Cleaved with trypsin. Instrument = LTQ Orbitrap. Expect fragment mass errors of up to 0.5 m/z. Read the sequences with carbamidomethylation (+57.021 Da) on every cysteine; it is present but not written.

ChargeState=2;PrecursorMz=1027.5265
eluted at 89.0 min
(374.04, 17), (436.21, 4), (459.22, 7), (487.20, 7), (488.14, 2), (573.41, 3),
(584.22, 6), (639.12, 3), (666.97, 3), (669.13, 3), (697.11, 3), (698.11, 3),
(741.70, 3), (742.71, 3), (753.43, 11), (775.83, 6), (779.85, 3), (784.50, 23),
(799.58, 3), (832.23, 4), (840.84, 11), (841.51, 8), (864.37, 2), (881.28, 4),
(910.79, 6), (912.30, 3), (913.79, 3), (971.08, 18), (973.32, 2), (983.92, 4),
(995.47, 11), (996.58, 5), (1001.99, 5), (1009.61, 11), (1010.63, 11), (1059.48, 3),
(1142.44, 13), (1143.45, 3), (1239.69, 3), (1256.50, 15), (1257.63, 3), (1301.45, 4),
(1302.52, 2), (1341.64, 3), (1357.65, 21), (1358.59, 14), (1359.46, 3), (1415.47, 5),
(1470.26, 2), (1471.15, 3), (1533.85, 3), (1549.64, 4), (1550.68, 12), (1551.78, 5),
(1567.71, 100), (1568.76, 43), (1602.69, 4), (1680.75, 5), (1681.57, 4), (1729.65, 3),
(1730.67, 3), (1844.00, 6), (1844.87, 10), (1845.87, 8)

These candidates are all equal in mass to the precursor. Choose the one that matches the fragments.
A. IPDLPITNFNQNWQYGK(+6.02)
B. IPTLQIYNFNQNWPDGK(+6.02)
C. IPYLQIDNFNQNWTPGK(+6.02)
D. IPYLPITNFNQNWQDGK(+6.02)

The answer is D.

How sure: confident, 99%
Annotated peaks: 374.04 is b3, 436.21 is y4-NH3, 459.22 is a4, 487.20 is b4, 488.14 is b4 isotope, 584.22 is b5, 639.12 is y5, 753.43 is y6, 784.50 is y13++, 840.84 is y14++, 864.37 is y7-NH3, 881.28 is y7, 912.30 is b8, 971.08 is y16++, 995.47 is y8, 996.58 is y8 isotope, 1059.48 is b9, 1142.44 is y9, 1143.45 is y9 isotope, 1256.50 is y10, 1257.63 is y10 isotope, 1301.45 is b11, 1302.52 is b11 isotope, 1357.65 is y11, 1358.59 is y11 isotope, 1549.64 is y13-H2O, 1550.68 is y13-NH3, 1551.78 is y13-NH3 isotope, 1567.71 is y13, 1568.76 is y13 isotope, 1680.75 is y14, 1681.57 is y14 isotope, 1729.65 is b14, 1730.67 is b14 isotope, 1844.00 is y15, 1844.87 is b15, 1845.87 is b15 isotope